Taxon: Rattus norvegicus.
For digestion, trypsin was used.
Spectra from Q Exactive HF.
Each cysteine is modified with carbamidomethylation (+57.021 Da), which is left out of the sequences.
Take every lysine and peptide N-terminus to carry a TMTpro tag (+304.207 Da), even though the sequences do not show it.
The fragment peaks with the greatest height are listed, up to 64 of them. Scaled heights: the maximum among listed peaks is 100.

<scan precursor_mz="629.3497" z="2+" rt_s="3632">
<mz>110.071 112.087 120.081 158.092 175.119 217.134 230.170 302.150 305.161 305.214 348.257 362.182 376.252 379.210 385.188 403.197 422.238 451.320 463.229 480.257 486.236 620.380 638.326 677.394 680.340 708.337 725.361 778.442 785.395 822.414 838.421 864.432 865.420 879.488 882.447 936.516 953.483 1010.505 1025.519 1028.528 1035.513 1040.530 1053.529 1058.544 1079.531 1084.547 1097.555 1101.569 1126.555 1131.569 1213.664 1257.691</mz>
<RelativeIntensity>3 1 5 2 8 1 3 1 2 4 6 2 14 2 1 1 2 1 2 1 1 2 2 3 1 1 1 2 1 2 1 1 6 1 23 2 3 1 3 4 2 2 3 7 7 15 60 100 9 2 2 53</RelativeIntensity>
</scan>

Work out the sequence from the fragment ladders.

Given a precursor m/z of 629.3497 and a charge of 2+, the neutral mass equals 1256.685 Da.

y-ion series, C-terminus onward, starting at 19.018 (water plus a proton):
y1 175.119: +156.101 = R
y3 379.210: +204.091 = a gap, perhaps F + G
y4 480.257: +101.047 = T
y6 638.326: +158.069 = a gap, perhaps A + S, or G + T
y7 785.395: +147.069 = F
y8 882.447: +97.052 = P
What is left from the last y ion to MH+: 375.25 = A with the terminal +304.21

b series, reading in from the N-terminus, initial value a proton (1.007):
b1 376.252: +375.245 = A with the terminal +304.21
b? 677.394: +301.142 = an unresolved gap
b? 778.442: +101.048 = T
b? 879.488: +101.046 = T
b? 936.516: +57.028 = G
Beyond the last b ion, up to the whole peptide (MH+, less water): 303.17 = a gap, perhaps F + R

From b 677.394, y 638.326 and the neutral mass: 57.02 = G
From b 936.516, y 175.119 and the neutral mass: 147.06 = F

The matched peptide is APFGTTGFR, calculated mass 1256.684 Da.

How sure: very strong
Fragment annotation:
y1	175.12
y3	379.21
y4	480.26
y6	638.33
y7	785.40
y8	882.45
b1	376.25
b4	677.39
b5	778.44
b6	879.49
b7	936.52
y1-NH3	158.09
y2-NH3	305.16
y3-NH3	362.18
y4-NH3	463.23
y8-H2O	864.43
y8-NH3	865.42
a1	348.26
precursor	1257.69
internal-PFG	302.15
internal-PFGT	403.20
Imm-R-NH3	112.09
Imm-F	120.08
intact tag	305.21